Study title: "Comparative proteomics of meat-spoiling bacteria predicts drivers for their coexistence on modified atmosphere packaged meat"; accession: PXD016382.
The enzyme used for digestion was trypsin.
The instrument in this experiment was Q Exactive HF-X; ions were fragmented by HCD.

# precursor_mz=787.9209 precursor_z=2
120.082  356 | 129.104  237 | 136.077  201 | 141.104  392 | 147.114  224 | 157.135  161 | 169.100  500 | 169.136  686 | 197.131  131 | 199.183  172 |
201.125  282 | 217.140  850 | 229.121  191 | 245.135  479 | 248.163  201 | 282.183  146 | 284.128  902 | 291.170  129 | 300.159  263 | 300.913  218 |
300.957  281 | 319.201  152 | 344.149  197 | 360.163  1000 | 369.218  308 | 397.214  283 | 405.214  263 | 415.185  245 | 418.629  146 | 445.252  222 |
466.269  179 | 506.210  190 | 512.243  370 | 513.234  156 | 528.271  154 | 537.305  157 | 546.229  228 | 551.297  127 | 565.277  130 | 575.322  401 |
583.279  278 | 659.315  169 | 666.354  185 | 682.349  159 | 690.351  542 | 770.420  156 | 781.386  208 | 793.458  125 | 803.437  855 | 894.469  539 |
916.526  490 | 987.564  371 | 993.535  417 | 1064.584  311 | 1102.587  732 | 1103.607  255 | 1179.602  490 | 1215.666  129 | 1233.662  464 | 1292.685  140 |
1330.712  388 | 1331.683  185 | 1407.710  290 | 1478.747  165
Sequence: LMDIDAIIDGLNSGK
Estimated probability: 0.99
Close rivals: none
Modifications: none
Calculated mass: 1573.8022 Da
Mass error: +15.9 ppm
Matched intensity: 40%
Bonds covered: 11 of 14
Observed mass: 1573.827 Da
Order taken from the database: L1-M2, G10-L11, S13-G14
Ion assignments:
129.104: y1-H2O
147.114: y1
217.140: a2
245.135: b2
291.170: y3
300.159: int. IDA
344.149: int. DID
360.163: b3
405.214: y4
415.185: int. DIDA
575.322: y6
659.315: b6
690.351: y7
803.437: y8
916.526: y9
987.564: y10
1102.587: y11
1215.666: y12
1330.712: y13